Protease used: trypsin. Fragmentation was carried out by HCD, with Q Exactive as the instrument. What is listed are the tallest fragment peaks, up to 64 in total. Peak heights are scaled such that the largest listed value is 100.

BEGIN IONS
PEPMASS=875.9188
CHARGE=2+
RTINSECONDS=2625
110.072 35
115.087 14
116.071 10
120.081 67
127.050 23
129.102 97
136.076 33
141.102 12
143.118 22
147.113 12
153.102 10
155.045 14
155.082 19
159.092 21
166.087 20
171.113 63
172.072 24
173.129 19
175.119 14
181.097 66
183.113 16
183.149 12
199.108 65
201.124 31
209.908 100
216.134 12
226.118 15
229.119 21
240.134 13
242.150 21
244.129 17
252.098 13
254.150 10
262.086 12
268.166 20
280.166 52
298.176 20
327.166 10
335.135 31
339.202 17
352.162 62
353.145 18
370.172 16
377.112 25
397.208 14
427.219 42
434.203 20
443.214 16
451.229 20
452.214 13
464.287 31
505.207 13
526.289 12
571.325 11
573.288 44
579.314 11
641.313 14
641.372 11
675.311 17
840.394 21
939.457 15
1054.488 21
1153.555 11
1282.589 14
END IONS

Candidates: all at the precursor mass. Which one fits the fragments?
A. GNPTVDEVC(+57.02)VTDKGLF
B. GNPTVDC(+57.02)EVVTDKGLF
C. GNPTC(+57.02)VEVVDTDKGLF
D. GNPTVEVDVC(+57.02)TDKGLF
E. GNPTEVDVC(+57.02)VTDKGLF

D fits best.

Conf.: 99%
Annotation: y1 = 166.087, y4 = 464.287, y5 = 579.314, y7 = 840.394, y8 = 939.457, y9 = 1054.488, y10 = 1153.555, y11 = 1282.589, b2 = 172.072, b4 = 370.172, b2-NH3 = 155.045, b3-NH3 = 252.098, b4-H2O = 352.162, b4-NH3 = 353.145, b5-H2O = 451.229, b5-NH3 = 452.214, internal-PTV-H2O = 280.166, internal-PTV = 298.176, internal-C(+57.02)TD = 377.112, internal-PTVE = 427.219, internal-VEVD = 443.214, internal-C(+57.02)TDK = 505.207, internal-PTVEV = 526.289, internal-PTVEVD = 641.313, immonium F = 120.081